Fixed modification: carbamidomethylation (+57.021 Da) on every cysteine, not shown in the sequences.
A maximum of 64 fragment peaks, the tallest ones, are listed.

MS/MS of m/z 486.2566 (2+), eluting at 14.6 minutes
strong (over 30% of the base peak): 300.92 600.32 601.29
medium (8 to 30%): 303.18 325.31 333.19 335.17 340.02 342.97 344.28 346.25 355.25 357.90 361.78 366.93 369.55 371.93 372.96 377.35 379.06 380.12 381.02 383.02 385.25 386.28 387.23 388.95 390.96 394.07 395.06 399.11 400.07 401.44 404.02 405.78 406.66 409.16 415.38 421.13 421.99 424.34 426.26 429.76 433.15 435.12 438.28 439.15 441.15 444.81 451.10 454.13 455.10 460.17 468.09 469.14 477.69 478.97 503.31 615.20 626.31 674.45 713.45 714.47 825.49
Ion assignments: 404.02 [y3 +QEK], 503.31 [y4 +V], 600.32 [y5 +P], 300.92 [y5 2+], 713.45 [y6 +I], 469.14 [b4], 451.10 [b4-H2O], 601.29 [y5 M+1], 714.47 [y6 M+1]
Top candidate: EEIPVQEK, high, 99%
Modifications: none
Calculated monoisotopic mass: 970.4971 Da
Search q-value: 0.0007
Species: Homo sapiens
Precursor neutral mass: 970.499 Da
Stretches of unproven order: Q6-K8

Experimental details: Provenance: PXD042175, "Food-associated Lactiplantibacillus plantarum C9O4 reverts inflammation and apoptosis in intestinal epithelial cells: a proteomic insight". Origin (species): Homo sapiens. The proteins had been digested by trypsin. The spectra come from Orbitrap Fusion, and fragmentation was by HCD. Fragments were measured at unit resolution, so match them within 0.5 m/z.